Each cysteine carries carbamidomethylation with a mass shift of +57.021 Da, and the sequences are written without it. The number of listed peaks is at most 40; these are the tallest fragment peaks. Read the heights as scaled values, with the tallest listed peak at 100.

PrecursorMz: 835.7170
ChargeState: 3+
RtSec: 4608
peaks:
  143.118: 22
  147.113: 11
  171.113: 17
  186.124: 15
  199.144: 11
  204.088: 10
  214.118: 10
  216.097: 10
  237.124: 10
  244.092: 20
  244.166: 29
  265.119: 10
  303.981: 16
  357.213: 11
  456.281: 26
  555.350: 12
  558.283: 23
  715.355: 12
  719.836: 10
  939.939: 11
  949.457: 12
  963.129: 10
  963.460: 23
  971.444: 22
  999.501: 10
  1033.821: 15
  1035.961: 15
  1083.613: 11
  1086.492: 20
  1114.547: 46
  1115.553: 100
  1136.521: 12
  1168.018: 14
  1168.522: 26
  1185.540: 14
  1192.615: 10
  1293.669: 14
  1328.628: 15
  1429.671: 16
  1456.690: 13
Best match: VAYTEADYYHTELWM[Oxidation]EQALR [fairly high]
Chemical formula: C113H161N27O36S
Precursor error: -1.1 ppm
Explained intensity: 25%
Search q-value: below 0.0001
From protein: Prolyl 4-hydroxylase subunit alpha-1 (P4HA1, Q1RMU3)
Position in protein: 173-192
Protein's organism: Bos taurus
Neutral mass: 2504.129 Da
Order taken from the database: V1-A2, A6-Y9, H10-L13, W14-R20
Marked peaks: 143.118 -> a2, 171.113 -> b2, 715.355 -> y11^2, 949.457 -> y7, 971.444 -> y15^2, 1035.961 -> y16^2, 1086.492 -> y17^2, 1168.018 -> y18^2, 1168.522 -> y18^2 isotope, 1429.671 -> y11

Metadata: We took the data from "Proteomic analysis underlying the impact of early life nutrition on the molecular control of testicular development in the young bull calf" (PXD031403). Source species: Bos taurus. Conditions of this sample: material: testes parenchyma. Digestion: trypsin. Setup: Q Exactive, HCD.